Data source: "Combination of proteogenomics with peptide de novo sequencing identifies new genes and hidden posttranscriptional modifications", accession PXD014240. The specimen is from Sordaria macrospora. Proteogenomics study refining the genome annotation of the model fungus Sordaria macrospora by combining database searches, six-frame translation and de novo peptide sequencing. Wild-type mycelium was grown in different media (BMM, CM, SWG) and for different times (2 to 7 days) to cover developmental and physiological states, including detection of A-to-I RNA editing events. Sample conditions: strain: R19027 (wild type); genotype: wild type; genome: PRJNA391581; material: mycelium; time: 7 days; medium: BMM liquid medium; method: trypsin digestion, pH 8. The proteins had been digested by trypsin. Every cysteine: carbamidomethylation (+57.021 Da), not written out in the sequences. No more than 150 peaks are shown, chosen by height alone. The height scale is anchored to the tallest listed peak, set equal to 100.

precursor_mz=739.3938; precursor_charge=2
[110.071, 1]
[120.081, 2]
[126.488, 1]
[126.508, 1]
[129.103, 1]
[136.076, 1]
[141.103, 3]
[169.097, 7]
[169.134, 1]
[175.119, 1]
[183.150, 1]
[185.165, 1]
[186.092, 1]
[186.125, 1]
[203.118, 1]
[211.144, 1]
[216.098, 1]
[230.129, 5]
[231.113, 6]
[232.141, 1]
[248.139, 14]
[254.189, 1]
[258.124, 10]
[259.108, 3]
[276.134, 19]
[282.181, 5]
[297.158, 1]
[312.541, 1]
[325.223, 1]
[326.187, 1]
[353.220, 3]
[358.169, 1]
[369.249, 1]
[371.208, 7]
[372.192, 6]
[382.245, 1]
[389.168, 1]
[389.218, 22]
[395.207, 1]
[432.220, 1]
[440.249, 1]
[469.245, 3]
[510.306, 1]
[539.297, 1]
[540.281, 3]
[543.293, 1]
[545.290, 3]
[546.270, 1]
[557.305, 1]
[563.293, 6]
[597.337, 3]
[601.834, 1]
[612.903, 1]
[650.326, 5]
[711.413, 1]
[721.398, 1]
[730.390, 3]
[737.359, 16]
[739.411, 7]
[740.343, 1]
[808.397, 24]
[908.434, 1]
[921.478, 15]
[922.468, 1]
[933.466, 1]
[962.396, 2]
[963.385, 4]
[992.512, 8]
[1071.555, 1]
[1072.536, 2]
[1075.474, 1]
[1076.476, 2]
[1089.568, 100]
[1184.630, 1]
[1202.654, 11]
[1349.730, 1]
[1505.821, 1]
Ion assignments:
  120.081 F immonium
  136.076 Y immonium
  141.103 PA-28 internal
  169.097 PA internal
  175.119 y1
  183.150 LP-28 internal
  211.144 LP internal
  232.141 y2
  248.139 a2
  258.124 b2-18
  259.108 b2-17
  276.134 b2
  282.181 LPA internal
  353.220 PALA internal
  371.208 b3-18
  372.192 b3-17
  389.218 b3
  395.207 y3
  440.249 PALAS internal
  469.245 b4-17
  539.297 b5-18
  540.281 b5-17
  545.290 y11(2+)
  546.270 y5-17
  557.305 b5
  563.293 y5
  601.834 y12(2+)
  650.326 y6
  730.390 precursor-18(2+)
  737.359 y7
  808.397 y8
  921.478 y9
  992.512 y10
  1071.555 y11-18
  1072.536 y11-17
  1089.568 y11
  1202.654 y12
  1349.730 y13
Interpretation: QFLPALASSPAYGR 0.99
Formula: C68H104N18O19 | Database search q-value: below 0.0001 | From protein: Ketoreductase domain-containing protein (SMACR_01574, A0A8S9A0C7) | Protein positions: 129-142 | Observed mass: 1476.773 Da